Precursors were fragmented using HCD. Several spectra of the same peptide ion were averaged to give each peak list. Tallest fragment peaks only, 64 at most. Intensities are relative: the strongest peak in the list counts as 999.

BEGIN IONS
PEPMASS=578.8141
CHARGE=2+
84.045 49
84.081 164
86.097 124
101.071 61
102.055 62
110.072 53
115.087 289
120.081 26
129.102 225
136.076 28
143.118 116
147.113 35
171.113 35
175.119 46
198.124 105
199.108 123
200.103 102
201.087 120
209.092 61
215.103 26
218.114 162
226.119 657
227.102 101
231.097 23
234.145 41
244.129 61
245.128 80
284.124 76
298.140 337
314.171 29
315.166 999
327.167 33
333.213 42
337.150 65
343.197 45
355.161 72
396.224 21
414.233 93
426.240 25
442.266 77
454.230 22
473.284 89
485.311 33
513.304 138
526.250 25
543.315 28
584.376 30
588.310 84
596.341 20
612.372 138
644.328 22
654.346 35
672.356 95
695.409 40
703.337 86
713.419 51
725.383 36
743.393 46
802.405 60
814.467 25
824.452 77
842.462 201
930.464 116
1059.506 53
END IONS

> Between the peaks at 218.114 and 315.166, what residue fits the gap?
The step is 97.052; proline (P) has residue mass 97.053 and matches it.

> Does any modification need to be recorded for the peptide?
Yes. Modification(s): deamidation on Q8.

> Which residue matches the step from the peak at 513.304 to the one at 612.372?
The spacing comes out at 99.068. That corresponds to valine (V), residue mass 99.068.

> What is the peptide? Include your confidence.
{"GIKDVVTQ(+0.98)PQA": "near certain"}

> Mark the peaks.
y3 at 315.166, int(PQ) at 226.119, y3-NH3 at 298.140, b8 at 842.462, Imm-K-NH3 at 84.081, y2 at 218.114, b6 at 612.372, b5 at 513.304, Imm-L/I at 86.097, int(Q(+0.98)P-CO) at 199.108, y2-NH3 at 201.087, a2 at 143.118, int(PQ-CO) at 198.124, y2-H2O at 200.103, int(Q(+0.98)P) at 227.102, b4 at 414.233, int(KDVV) at 442.266, b8-H2O at 824.452, int(Q(+0.98)PQ) at 355.161, Imm-Q at 101.071, int(KD) at 244.129, b7 at 713.419, Imm-Q-NH3 at 84.045, y7 at 743.393, int(KDV) at 343.197, b7-H2O at 695.409, y7-H2O at 725.383, b2 at 171.113, a5 at 485.311, a6 at 584.376, int(DVV) at 314.171, int(DV) at 215.103, a8 at 814.467, int(TQ(+0.98)) at 231.097, y6 at 644.328, b4-H2O at 396.224